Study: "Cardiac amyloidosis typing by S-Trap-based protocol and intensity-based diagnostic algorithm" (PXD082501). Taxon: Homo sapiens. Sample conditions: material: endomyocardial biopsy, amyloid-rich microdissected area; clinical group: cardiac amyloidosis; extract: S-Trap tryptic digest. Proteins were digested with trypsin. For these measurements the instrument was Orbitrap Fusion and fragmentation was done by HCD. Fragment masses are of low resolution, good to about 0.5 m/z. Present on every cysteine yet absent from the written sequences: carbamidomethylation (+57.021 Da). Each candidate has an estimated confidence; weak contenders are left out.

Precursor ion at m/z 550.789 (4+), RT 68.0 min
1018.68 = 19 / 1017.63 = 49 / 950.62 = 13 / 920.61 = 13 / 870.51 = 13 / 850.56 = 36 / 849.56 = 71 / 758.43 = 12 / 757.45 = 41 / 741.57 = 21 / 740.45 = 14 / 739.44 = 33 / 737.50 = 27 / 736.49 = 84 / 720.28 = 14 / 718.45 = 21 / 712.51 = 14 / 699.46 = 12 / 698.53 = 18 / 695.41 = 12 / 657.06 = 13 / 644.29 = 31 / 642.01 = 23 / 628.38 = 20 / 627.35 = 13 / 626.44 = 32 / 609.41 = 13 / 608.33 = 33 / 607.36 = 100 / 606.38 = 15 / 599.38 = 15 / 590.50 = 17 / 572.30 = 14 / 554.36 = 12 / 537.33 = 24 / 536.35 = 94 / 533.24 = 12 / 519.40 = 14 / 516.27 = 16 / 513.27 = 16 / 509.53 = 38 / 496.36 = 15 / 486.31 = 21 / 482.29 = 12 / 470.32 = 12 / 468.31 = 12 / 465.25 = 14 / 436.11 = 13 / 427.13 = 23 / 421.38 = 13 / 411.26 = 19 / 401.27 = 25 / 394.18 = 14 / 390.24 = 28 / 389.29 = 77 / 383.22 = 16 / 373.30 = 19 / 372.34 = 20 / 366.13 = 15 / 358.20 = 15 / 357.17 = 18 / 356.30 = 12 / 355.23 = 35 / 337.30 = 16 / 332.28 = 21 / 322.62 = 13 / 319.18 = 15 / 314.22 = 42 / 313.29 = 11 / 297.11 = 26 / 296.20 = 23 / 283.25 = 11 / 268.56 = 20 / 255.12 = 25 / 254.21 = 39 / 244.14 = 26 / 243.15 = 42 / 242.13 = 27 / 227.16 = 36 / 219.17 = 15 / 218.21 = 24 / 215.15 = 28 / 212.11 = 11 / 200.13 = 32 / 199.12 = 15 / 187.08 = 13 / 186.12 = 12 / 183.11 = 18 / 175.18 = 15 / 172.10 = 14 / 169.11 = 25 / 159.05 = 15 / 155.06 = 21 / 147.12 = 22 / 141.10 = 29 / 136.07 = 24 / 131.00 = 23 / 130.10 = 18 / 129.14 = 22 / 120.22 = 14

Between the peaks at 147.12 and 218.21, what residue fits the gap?
Gap of 71.09 observed, consistent with residue mass 71.04 for alanine (A).

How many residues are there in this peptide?
21 residues in total.

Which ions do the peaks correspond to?
147.12 y1 +K
218.21 y2 +A
332.28 y3 +N
389.29 y4 +G
536.35 y5 +F
607.36 y6 +A
736.49 y7 +E
849.56 y8 +L
920.61 y9 +A
1017.63 y10 +P
509.53 y10++
159.05 b2 +GT
401.27 b4 +LE
516.27 b5 +D
644.29 b6 +Q
757.45 b7 +I
870.51 b8 +I
129.14 y1-H2O
200.13 y2-H2O
314.22 y3-H2O
718.45 y7-H2O
141.10 b2-H2O
254.21 b3-H2O
383.22 b4-H2O
739.44 b7-H2O
120.22 immonium F
390.24 y4 M+1
537.33 y5 M+1
608.33 y6 M+1
737.50 y7 M+1
758.43 b7 M+1
850.56 y8 M+1
1018.68 y10 M+1

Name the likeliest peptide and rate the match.
GTLEDQIIQANPALEAFGNAK
Certainty: confident, 99%